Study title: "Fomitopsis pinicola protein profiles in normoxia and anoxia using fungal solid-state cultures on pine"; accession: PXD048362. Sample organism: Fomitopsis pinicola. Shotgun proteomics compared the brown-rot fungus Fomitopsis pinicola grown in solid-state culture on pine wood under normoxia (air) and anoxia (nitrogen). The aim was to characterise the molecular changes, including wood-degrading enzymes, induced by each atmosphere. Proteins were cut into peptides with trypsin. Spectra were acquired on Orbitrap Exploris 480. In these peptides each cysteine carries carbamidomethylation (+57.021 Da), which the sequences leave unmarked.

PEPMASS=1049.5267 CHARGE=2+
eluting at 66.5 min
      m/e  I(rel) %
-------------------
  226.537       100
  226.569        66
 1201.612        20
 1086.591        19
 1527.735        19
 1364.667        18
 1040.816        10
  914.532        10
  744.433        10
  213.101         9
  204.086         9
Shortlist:
* TVSSPVYYDGDAVAGQITVR - 0.90
Modifications: none; Precursor mass error: +0.5 ppm; Bonds covered: 6 of 19; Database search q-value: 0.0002; Stretches of unproven order: T1-V6, G10-D11, A12-V13, A14-R20
Annotated peaks:
744.433 y(7)
914.532 y(9)
1086.591 y(11)
1201.612 y(12)
1364.667 y(13)
1527.735 y(14)